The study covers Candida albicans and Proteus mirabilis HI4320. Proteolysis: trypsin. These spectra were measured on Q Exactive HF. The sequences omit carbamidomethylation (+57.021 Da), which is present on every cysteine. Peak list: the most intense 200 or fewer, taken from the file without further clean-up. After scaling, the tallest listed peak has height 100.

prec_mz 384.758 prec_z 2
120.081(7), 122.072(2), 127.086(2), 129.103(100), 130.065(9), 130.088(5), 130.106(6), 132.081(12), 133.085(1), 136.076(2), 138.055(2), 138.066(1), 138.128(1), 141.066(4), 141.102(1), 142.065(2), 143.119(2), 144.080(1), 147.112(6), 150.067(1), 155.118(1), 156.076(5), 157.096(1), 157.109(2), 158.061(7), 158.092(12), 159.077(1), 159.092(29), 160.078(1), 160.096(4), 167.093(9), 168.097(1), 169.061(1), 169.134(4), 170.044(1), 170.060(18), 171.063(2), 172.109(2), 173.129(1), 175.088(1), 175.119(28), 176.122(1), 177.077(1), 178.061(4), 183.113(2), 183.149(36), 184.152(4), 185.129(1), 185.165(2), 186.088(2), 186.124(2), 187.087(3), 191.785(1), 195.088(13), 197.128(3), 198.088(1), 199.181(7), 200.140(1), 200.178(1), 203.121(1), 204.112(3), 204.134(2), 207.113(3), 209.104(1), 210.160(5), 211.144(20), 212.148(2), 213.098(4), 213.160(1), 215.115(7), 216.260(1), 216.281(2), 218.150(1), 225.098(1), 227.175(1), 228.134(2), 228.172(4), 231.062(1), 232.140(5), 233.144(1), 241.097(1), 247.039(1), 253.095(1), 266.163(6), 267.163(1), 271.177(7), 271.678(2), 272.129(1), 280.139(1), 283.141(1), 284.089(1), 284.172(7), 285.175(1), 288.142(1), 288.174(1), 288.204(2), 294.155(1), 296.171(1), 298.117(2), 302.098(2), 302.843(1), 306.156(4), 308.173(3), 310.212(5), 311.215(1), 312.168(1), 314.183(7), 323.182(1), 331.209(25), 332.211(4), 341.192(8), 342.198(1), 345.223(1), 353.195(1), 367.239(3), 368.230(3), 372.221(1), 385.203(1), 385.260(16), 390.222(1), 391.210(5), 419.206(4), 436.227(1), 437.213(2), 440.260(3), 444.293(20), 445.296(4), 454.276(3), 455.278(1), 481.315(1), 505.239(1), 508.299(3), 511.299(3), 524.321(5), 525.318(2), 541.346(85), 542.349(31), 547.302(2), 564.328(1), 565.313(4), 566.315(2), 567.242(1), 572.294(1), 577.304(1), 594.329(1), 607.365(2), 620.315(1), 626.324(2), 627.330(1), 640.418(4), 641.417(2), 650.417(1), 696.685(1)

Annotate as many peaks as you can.
mz,ion
541.346,y(5)
542.349,y(5) 13C
175.119,y(1)
331.209,y(3)
211.144,b(2)-NH3
444.293,y(4)
158.092,y(1)-NH3
314.183,y(3)-NH3
271.177,y(5)++
215.115,y(2)-NH3
232.140,y(2)
210.160,b(2)-H2O
524.321,y(5)-NH3
310.212,int. VPI
332.211,y(3) 13C
640.418,y(6)
228.172,b(2)
445.296,y(4) 13C
641.417,y(6) 13C
271.678,y(5)++ 13C
157.109,y(1)-H2O
212.148,b(2)-NH3 13C
200.178,a(2)
311.215,int. VPI 13C
233.144,y(2) 13C
176.122,y(1) 13C

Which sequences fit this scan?
KVPIVGR
Confidence in the match: almost certain
Probable second peptide in the scan: IINADDAVGHK (3+, m/z 384.87): y(1) 147.112, b(2) 227.175, y(2) 284.172, y(3) 341.192, y(4) 440.260, y(5) 511.299, y(6) 626.324